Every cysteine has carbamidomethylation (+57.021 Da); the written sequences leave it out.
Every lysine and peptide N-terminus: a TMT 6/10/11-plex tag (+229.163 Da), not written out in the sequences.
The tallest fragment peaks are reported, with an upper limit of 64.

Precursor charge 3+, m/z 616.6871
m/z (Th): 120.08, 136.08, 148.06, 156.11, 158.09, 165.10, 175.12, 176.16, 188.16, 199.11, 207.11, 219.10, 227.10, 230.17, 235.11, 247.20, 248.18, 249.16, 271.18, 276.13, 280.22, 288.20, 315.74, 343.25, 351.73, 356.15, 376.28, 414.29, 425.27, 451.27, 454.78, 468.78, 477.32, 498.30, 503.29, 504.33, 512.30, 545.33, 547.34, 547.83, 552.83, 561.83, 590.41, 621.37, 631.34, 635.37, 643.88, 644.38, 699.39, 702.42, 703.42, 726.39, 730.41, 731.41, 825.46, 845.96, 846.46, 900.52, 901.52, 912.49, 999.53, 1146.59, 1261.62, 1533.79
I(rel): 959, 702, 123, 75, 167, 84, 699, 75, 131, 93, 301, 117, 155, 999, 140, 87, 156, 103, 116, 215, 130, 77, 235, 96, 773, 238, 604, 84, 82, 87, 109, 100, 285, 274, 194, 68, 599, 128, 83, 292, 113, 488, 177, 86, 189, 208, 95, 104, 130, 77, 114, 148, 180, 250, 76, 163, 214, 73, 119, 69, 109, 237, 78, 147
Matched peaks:
  175.12 y1
  288.20 y2
  451.27 y3
  726.39 y5
  825.46 y6
  912.49 y7
  999.53 y8
  1146.59 y9
  1261.62 y10
  351.73 b2^2+
  425.27 b3^2+
  468.78 b4^2+
  512.30 b5^2+
  561.83 b6^2+
  635.37 b7^2+
  699.39 b8^2+
  158.09 y1-17
  271.18 y2-17
  503.29 b5-18^2+
  552.83 b6-18^2+
  207.11 internal FS-28
  235.11 internal FS
  276.13 internal FQ
  120.08 Imm-F
  136.08 Imm-Y
  230.17 cleaved tag
Top candidate: KDFSSVFQYLR
ID confidence: 0.99
Lower-ranked matches: none in contention
Mods: only the fixed ones
Molecular formula: C81[13C]8H136N18[15N]2O22
Theoretical neutral mass: 1847.0347 Da
Precursor error: +2.6 ppm
Bond coverage: 10 of 10
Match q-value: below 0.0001
Protein's organism: Mus musculus
Neutral mass: 1847.039 Da
Stretches of unproven order: none

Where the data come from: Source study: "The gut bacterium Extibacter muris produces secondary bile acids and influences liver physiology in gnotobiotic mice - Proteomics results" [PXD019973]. The material is from Mus musculus. Conditions of this sample: material: liver. The protease used was trypsin. MS used: Q Exactive HF.